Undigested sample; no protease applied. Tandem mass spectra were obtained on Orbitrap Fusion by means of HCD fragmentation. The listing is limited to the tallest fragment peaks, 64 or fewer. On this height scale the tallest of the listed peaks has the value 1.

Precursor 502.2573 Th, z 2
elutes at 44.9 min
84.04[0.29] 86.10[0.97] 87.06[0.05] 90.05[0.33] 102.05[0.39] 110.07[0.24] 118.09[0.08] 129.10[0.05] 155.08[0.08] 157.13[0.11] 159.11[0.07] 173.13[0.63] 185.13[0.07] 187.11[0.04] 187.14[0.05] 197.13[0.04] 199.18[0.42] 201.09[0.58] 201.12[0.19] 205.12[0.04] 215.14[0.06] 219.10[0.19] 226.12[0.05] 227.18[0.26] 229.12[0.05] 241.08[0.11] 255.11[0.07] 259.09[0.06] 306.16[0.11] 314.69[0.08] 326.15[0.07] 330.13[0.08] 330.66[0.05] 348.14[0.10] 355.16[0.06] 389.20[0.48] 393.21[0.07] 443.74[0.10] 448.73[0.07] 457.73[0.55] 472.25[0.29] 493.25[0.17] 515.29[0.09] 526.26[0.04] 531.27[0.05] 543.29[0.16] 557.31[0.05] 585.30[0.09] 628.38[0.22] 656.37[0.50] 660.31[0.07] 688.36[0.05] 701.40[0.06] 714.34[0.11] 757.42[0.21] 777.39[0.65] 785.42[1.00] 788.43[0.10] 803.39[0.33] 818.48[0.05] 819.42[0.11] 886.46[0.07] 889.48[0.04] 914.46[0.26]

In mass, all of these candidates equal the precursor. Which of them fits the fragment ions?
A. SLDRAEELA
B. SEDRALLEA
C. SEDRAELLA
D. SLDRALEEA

D = SLDRALEEA.

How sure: almost certain
Ions assigned:
ion	m/z
y1	90.05
y2	219.10
y3	348.14
y6	688.36
y7	803.39
b2	201.12
b4	472.25
b5	543.29
b6	656.37
b7	785.42
b7^2	393.21
b8	914.46
b8^2	457.73
y2-H2O	201.09
y3-H2O	330.13
b5-NH3	526.26
b8-H2O^2	448.73
a2	173.13
a5	515.29
a6	628.38
a7	757.42
a8	886.46
parent-H2O^2	493.25
int. AL-CO	157.13
int. AL	185.13
int. LD	229.12
int. EE-H2O	241.08
int. EE	259.09
imm. E-H2O	84.04
imm. L/I	86.10
imm. E	102.05